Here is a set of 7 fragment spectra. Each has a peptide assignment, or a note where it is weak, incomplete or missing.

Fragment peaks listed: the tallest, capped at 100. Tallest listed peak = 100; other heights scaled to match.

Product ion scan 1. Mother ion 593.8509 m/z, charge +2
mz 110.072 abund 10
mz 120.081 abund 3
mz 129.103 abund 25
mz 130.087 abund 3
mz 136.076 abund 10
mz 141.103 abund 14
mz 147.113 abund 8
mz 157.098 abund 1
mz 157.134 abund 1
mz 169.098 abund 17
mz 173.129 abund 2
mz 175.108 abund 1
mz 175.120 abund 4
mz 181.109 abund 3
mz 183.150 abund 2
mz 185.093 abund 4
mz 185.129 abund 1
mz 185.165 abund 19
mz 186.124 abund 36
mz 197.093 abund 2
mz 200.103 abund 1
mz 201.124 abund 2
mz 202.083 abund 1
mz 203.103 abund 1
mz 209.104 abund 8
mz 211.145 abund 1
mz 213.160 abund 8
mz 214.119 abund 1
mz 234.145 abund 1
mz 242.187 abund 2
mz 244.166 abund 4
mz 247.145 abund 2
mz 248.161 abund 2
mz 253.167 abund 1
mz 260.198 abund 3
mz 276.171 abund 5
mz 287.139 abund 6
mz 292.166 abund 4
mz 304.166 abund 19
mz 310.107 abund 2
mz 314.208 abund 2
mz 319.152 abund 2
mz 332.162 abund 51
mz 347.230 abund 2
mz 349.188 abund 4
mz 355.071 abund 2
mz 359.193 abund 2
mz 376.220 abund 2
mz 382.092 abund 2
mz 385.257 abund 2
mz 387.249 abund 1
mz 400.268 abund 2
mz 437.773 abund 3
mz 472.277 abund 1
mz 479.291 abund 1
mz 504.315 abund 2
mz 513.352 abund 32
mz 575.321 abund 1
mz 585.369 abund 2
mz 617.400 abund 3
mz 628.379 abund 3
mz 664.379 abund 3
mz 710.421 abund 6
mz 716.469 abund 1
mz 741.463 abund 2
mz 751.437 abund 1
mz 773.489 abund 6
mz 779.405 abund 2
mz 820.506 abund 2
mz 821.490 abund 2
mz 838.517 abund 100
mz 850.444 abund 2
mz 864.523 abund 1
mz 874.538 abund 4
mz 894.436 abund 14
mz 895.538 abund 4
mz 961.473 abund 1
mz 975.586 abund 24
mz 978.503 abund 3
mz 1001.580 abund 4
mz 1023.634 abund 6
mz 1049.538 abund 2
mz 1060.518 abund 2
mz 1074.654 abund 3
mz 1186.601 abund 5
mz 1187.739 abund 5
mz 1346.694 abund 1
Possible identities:
- YK[Carbamidomethyl]PLDLRPK | medium, 75%
Fragment ions:
ion	m/z
y1	147.113
y2	244.166
y3	400.268
y4	513.352
y5	628.379
y6	741.463
y7	838.517
y8	1023.634
b2	349.188
b7++	472.277
y1-H2O	129.103
y1-NH3	130.087
y7-H2O	820.506
y7-NH3	821.490
b2-NH3	332.162
internal PL-CO	183.150
internal PL	211.145
Imm-Y	136.076

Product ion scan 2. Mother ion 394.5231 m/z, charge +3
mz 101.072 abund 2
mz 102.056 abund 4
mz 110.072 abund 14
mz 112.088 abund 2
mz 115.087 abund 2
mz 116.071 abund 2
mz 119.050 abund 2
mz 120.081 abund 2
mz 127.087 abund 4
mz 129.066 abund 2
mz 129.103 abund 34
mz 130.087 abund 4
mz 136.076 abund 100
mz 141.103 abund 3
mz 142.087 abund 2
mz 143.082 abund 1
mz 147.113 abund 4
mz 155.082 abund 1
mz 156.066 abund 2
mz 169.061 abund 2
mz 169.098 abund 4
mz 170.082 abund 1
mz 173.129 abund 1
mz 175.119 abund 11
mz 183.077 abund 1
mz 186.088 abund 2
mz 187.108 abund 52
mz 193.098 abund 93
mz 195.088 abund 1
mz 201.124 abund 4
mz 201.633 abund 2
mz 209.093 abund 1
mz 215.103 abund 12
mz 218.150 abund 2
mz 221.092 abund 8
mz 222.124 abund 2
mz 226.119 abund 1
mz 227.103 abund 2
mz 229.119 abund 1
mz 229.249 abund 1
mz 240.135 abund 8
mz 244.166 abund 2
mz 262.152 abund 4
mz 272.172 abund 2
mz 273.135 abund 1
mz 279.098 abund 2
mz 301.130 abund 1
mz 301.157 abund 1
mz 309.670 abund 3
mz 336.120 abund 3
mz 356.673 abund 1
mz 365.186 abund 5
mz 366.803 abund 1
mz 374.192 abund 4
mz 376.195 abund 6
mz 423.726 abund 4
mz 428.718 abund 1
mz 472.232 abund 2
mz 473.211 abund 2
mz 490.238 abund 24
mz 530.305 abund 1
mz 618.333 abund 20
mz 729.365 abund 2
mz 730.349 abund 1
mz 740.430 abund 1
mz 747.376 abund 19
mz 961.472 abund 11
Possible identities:
- GYDVEKNNSR | high, 99%
Fragment ions:
ion	m/z
y1	175.119
y2	262.152
y3	376.195
y4	490.238
y5	618.333
y5++	309.670
y6	747.376
y6++	374.192
y7++	423.726
y8	961.472
b2	221.092
b3	336.120
y4-H2O	472.232
y4-NH3	473.211
y5-NH3++	301.157
y6-H2O	729.365
y6-NH3	730.349
y6-H2O++	365.186
a2	193.098
internal DV-CO	187.108
internal VE-CO	201.124
internal DV	215.103
internal VE	229.119
internal YD	279.098
Imm-E	102.056
Imm-R-NH3	112.088
Imm-Y	136.076

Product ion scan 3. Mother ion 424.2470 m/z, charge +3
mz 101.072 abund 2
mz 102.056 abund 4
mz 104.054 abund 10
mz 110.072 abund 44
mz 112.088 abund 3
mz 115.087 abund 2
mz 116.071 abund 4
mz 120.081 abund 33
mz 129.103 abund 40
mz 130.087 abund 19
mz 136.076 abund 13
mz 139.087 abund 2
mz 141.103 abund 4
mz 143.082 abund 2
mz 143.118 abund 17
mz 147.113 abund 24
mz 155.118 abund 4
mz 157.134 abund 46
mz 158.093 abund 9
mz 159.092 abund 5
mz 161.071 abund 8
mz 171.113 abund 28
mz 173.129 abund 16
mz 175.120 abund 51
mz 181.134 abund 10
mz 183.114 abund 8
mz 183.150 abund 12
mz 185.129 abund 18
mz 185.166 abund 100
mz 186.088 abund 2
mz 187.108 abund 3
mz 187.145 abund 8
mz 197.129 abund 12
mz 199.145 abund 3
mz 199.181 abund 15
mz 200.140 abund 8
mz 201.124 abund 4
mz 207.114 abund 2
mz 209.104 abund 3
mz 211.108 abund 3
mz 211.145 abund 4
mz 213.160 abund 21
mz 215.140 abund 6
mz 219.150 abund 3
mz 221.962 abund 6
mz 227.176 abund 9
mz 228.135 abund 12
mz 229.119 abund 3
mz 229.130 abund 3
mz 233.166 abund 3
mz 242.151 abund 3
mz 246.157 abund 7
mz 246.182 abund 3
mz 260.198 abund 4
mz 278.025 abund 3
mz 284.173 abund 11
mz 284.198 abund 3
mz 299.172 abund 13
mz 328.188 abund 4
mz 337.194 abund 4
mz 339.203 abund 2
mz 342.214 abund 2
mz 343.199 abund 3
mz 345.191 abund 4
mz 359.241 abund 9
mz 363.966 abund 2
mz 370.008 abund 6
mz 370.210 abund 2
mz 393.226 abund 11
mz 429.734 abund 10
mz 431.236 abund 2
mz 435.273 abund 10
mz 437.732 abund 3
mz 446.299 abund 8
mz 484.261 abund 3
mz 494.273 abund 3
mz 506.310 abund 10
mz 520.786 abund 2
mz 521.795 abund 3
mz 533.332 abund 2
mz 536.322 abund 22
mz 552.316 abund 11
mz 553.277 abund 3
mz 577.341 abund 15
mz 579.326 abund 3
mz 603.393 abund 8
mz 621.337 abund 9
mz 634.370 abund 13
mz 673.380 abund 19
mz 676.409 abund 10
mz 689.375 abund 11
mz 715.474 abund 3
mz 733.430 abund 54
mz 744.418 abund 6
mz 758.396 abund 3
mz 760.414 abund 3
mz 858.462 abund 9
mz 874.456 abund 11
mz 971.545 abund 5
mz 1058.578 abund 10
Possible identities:
- IVALNAH[Oxidation]TFLR | low, 60%
Fragment ions:
ion	m/z
y1	175.120
y3	435.273
y4	536.322
y5	689.375
y5++	345.191
y6	760.414
y7	874.456
y7++	437.732
y8++	494.273
y9	1058.578
y10++	579.326
b2	213.160
b3	284.198
y1-NH3	158.093
y9-H2O++	520.786
a2	185.166
internal ALN	299.172
internal ALNA	370.210
Imm-H	110.072
Imm-R-NH3	112.088
Imm-F	120.081

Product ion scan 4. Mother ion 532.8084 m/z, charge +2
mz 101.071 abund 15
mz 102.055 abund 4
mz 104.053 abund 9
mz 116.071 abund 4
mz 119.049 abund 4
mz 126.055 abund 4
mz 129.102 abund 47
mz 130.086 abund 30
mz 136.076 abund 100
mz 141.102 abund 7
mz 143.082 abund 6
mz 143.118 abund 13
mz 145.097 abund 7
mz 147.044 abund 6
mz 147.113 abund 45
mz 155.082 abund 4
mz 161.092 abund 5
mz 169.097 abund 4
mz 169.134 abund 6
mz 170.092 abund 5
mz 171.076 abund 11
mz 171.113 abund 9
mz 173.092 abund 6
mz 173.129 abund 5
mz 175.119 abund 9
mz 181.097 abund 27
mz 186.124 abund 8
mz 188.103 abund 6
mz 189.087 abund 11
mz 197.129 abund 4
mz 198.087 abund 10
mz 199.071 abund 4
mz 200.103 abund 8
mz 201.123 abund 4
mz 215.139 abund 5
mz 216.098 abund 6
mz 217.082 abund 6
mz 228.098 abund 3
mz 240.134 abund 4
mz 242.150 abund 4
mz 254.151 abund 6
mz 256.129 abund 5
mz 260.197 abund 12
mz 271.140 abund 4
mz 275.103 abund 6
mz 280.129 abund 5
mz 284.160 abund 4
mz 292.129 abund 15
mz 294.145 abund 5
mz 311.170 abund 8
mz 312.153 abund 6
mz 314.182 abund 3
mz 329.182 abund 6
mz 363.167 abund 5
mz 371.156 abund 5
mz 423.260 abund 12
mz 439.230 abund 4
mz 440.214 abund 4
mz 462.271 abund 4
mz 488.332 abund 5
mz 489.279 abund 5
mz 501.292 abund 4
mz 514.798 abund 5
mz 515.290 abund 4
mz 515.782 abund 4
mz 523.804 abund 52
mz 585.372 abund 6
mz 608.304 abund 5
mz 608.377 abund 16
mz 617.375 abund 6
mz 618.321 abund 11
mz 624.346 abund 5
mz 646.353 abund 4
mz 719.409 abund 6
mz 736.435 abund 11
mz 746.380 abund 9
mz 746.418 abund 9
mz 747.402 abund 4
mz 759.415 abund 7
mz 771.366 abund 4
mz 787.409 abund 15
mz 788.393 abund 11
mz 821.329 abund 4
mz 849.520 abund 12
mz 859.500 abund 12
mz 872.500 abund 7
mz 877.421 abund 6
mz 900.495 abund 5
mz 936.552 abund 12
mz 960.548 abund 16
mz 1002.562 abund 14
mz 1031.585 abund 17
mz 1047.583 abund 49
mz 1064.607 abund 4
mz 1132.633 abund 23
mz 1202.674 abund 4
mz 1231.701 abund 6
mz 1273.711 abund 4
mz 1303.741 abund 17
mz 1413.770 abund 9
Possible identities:
- QSIQK[Carbamidomethyl]YIK | fairly high, 90%
Fragment ions:
ion	m/z
y1	147.113
y2	260.197
y3	423.260
y4	608.377
y5	736.435
y6	849.520
y7	936.552
b2	216.098
b3	329.182
y1-H2O	129.102
y1-NH3	130.086
y5-NH3	719.409
b2-H2O	198.087
b2-NH3	199.071
b3-H2O	311.170
b3-NH3	312.153
b4-H2O	439.230
b4-NH3	440.214
b5-H2O	624.346
b6-H2O	787.409
b6-NH3	788.393
b7-H2O	900.495
a1	101.071
a2	188.103
p-H2O++	523.804
p	1064.607
internal SI-CO	173.129
internal SI	201.123
internal IQ	242.150
internal QK[Carbamidomethyl]	314.182
internal K[Carbamidomethyl]YI	462.271
Imm-Y	136.076

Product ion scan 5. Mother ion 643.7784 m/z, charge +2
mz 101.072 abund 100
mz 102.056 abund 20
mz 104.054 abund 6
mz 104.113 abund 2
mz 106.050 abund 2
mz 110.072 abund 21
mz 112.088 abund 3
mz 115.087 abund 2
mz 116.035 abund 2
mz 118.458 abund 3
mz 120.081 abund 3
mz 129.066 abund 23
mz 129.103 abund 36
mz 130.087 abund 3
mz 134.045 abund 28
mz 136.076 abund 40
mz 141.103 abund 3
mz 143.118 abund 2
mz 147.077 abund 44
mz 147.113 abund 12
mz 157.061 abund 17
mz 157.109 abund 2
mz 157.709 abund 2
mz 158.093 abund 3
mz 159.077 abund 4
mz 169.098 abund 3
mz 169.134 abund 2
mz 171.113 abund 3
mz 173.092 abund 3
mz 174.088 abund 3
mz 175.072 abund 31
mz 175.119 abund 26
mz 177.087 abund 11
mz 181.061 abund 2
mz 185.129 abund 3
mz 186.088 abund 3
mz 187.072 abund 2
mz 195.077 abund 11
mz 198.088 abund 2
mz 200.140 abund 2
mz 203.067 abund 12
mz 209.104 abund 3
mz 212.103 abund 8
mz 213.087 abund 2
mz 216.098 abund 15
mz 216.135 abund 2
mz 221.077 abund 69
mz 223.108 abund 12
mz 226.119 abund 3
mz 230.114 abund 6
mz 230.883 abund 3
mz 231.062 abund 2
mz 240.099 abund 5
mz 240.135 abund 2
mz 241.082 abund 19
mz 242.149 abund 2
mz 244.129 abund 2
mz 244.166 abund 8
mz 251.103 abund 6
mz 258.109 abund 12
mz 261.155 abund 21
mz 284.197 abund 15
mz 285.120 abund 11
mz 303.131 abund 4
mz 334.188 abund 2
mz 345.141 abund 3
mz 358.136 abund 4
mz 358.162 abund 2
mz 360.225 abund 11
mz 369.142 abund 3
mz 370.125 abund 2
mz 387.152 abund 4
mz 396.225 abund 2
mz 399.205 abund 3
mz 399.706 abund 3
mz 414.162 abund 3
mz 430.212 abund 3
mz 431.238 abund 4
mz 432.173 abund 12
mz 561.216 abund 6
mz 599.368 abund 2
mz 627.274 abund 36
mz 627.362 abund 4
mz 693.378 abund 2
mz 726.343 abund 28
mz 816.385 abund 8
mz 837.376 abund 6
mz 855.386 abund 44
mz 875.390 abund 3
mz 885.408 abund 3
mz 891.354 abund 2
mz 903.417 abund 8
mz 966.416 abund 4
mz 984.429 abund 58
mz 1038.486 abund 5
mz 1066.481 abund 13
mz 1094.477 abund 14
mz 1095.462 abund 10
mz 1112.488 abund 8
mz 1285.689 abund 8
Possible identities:
- SSQEEVRSYSD | high, 99%
Fragment ions:
ion	m/z
y1	134.045
y2	221.077
y5	627.274
y6	726.343
y7	855.386
y8	984.429
y9	1112.488
b2	175.072
b3	303.131
b4	432.173
b5	561.216
b7	816.385
b8	903.417
b9	1066.481
y1-H2O	116.035
y2-H2O	203.067
y7-H2O	837.376
y8-H2O	966.416
y9-H2O	1094.477
y9-NH3	1095.462
b2-H2O	157.061
b3-H2O	285.120
b4-H2O	414.162
b8-H2O	885.408
a2	147.077
a9	1038.486
internal SQ-H2O	198.088
internal SQ	216.098
internal SY-CO	223.108
internal QE-CO	230.114
internal QE-H2O	240.099
internal SY	251.103
internal QE	258.109
internal SQE	345.141
internal EEV	358.162
internal QEE-H2O	369.142
internal QEE	387.152
Imm-Q	101.072
Imm-E	102.056
Imm-R-NH3	112.088
Imm-Y	136.076

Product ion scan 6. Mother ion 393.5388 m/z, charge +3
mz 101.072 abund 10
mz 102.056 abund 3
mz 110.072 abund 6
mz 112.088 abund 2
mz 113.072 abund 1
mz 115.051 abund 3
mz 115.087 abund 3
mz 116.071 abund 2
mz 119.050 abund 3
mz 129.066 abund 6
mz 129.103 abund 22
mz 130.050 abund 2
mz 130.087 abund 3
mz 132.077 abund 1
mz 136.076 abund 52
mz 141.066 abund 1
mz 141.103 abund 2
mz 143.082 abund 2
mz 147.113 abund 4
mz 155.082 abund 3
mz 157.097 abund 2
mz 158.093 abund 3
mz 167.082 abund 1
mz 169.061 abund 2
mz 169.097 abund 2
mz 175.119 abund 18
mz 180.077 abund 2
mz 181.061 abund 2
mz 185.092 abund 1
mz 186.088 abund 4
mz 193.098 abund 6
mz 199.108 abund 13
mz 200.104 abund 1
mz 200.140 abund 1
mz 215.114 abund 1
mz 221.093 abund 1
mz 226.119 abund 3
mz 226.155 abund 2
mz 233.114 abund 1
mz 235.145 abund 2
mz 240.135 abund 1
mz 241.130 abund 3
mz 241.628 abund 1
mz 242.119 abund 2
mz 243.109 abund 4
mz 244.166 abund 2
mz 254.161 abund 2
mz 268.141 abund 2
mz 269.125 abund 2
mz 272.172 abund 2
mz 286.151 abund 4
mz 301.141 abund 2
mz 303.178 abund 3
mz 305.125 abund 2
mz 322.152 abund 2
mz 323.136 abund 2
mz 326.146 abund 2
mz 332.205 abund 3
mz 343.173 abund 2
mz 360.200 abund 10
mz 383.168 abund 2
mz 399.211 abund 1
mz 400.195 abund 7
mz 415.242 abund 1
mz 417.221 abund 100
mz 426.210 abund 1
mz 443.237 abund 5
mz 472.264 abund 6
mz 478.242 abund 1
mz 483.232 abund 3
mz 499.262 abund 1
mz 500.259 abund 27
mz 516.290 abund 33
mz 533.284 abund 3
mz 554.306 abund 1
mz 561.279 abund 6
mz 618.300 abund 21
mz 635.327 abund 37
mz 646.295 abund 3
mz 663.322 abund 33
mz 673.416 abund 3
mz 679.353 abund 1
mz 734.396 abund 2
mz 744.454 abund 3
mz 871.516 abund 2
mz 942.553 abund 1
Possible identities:
- SR[Methyl]GQGYVGGQR | fairly high, 85%
Fragment ions:
ion	m/z
y1	175.119
y2	303.178
y3	360.200
y4	417.221
y5	516.290
y6	679.353
b3++	158.093
b4	443.237
b5	500.259
b6	663.322
y2-NH3	286.151
y3-NH3	343.173
y4-H2O	399.211
y4-NH3	400.195
y5-NH3	499.262
b2-NH3	241.130
b4-NH3	426.210
b5-NH3	483.232
b5-H2O++	241.628
b5-NH3++	242.119
b6-NH3	646.295
a4	415.242
a5	472.264
a6	635.327
internal GG	115.051
internal VG-CO	129.103
internal VG	157.097
internal GQ	186.088
internal GY-CO	193.098
internal GY	221.093
internal GQG	243.109
Imm-Q	101.072
Imm-R-NH3	112.088
Imm-Y	136.076

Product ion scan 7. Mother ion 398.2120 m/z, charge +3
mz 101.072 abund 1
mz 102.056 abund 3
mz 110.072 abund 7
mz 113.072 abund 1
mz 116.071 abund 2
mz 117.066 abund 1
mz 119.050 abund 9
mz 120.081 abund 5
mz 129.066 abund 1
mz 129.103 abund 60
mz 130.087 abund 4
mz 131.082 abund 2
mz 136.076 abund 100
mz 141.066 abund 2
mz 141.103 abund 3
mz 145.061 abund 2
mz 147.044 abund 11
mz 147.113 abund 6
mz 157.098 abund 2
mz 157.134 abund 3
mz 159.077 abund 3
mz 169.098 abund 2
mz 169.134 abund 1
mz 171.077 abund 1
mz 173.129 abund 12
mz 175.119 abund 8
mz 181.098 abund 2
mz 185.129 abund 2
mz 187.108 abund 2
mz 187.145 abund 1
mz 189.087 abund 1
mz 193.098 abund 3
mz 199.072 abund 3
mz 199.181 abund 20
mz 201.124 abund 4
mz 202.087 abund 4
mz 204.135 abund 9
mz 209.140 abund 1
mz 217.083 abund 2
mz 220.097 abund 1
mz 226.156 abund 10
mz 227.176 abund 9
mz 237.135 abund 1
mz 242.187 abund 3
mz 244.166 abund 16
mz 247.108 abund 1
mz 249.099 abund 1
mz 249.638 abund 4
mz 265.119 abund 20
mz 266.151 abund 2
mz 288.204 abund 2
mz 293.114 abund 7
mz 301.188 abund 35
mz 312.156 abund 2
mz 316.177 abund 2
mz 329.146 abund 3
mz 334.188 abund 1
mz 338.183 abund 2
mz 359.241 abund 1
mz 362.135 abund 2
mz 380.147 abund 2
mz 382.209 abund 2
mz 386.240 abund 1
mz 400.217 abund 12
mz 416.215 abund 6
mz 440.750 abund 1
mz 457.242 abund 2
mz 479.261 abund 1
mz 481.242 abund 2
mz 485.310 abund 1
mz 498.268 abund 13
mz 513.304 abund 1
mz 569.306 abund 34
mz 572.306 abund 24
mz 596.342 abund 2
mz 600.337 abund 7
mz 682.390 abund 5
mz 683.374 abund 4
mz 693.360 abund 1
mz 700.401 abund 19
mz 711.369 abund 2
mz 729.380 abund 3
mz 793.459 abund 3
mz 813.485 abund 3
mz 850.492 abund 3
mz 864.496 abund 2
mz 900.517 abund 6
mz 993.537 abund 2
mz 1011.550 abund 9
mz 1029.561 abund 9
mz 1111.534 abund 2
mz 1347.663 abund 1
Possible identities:
- YESLKGVD[Carbamidomethyl]PK | medium, 75%
Fragment ions:
ion	m/z
y1	147.113
y2	244.166
y3	416.215
y5	572.306
y6	700.401
y7	813.485
y8	900.517
y9	1029.561
b2	293.114
b3	380.147
y1-H2O	129.103
y1-NH3	130.087
y2-H2O	226.156
y6-H2O	682.390
y6-NH3	683.374
y9-H2O	1011.550
b3-H2O	362.135
a2	265.119
internal GVD[Carbamidomethyl]	329.146
internal SLKG	386.240
internal KGVD[Carbamidomethyl]	457.242
Imm-E	102.056
Imm-Y	136.076

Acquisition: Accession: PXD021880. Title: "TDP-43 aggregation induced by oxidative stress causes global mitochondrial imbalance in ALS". Species: Mus musculus. Enzyme: trypsin. Data acquired on Q Exactive HF. Peaks come from MaxQuant's processed lists, in which most multiply charged fragments are given as 1+.